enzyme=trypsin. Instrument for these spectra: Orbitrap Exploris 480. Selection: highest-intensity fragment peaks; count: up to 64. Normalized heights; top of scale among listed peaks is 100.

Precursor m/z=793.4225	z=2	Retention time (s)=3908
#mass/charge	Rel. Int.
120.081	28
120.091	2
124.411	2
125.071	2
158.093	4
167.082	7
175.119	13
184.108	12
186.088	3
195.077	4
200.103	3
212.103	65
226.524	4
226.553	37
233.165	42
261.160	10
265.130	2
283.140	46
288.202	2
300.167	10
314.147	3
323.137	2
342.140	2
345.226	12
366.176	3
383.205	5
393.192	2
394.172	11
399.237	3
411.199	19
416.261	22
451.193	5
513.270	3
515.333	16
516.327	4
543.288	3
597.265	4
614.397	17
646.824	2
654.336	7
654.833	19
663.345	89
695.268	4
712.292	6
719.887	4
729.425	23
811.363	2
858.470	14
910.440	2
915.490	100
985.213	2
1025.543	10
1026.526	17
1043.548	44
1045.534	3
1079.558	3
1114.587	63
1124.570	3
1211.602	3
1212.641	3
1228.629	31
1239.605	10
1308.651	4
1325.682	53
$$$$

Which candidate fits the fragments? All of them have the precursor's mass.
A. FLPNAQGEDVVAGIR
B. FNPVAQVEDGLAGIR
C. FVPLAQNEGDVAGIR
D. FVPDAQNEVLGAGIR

A, sequence FLPNAQGEDVVAGIR. Per candidate, the matched b and y ions number 17 for A, 5 for B, 6 for C and 5 for D.

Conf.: confident, 99%
Peak identities:
ion	m/z
y1	175.119
y2	288.202
y3	345.226
y4	416.261
y5	515.333
y6	614.397
y7	729.425
y8	858.470
y9	915.490
y10	1043.548
y11	1114.587
y12	1228.629
y13	1325.682
y13++	663.345
y14++	719.887
b2	261.160
b5	543.288
y1-NH3	158.093
y4-NH3	399.237
y10-H2O	1025.543
y10-NH3	1026.526
y10-H2O++	513.270
y12-NH3	1211.602
y13-NH3	1308.651
y13-NH3++	654.833
a2	233.165
PN-CO internal	184.108
NA internal	186.088
AQ internal	200.103
PN internal	212.103
PNA internal	283.140
NAQ internal	314.147
PNAQ internal	411.199
PNAQGE internal	597.265
imm. F	120.081